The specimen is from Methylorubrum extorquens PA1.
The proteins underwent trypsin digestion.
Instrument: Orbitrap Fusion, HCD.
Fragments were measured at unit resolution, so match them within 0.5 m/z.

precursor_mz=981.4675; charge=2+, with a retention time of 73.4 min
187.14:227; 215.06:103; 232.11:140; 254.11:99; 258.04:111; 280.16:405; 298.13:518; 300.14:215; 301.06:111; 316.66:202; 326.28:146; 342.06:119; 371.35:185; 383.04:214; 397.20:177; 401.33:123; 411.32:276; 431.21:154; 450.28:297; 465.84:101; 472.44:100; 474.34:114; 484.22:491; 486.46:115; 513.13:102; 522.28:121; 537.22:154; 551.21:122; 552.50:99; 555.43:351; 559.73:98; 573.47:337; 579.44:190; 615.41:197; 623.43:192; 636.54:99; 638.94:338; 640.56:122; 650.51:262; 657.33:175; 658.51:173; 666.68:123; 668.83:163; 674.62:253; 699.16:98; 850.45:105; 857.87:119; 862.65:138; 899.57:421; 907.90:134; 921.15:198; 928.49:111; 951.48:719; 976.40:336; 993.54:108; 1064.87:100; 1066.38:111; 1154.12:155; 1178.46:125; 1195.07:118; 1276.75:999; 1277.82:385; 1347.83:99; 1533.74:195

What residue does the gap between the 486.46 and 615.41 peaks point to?
The gap is 128.95, which matches glutamate (E), residue mass 129.04.

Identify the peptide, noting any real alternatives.
  ITTLGEAPLDPDC[Carbamidomethyl]EAFGR (99%)

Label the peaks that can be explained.
m/z 1276.75: y11
m/z 951.48: y8
m/z 298.13: b3-H2O
m/z 1277.82: y11 isotope
m/z 638.94: y11 2+
m/z 450.28: y4
m/z 411.32: b4-H2O
m/z 674.62: y12 2+
m/z 187.14: a2
m/z 615.41: b6
m/z 1533.74: y14
m/z 579.44: y5
m/z 232.11: y2
m/z 401.33: a4
m/z 486.46: b5
m/z 1066.38: y9
m/z 993.54: b10-H2O
m/z 215.06: b2

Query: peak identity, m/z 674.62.
The ion y12 2+ accounts for m/z 674.62: the last 12 residues (APLDPDCEAFGR), charge 2+.

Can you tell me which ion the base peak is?
m/z 1276.75 corresponds to y11, i.e. the last 11 residues (PLDPDCEAFGR), charge 1+.